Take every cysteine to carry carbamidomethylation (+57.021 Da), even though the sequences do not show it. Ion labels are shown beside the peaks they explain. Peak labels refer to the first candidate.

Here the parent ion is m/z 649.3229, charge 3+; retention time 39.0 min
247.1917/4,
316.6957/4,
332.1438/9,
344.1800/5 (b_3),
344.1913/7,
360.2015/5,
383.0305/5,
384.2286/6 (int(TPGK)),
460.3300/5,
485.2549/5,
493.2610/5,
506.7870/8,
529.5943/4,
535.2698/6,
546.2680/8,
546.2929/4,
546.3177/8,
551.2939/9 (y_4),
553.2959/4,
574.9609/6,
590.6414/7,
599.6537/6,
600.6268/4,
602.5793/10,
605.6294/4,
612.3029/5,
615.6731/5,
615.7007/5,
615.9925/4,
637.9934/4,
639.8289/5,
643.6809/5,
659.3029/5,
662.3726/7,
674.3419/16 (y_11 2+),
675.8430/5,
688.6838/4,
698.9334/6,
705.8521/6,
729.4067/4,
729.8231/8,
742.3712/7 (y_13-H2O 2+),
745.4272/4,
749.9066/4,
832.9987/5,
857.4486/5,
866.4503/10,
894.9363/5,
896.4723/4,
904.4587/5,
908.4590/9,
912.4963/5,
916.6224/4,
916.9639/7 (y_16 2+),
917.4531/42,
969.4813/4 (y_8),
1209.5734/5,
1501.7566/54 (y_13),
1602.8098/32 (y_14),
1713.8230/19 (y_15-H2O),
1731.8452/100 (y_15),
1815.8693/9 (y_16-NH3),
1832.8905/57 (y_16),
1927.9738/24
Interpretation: ITETPGKYSGDFVEQFK
How sure: 90%
Modified residues: none
Molecular formula: C89H132N20O29
Precursor error: -0.0 ppm
Matched intensity: 49%
Bonds covered: 7 of 16
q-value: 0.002
Precursor neutral mass: 1944.947 Da

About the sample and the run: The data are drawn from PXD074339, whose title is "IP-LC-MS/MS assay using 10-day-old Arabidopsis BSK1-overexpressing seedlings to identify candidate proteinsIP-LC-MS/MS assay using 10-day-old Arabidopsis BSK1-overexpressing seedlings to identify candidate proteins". Source species: Arabidopsis thaliana. Sample conditions: material: seedlings; time: 10 days; extract: anti-GFP immunoprecipitation. Digestion protease: trypsin. Instrument: timsTOF Pro (fragmentation by CID).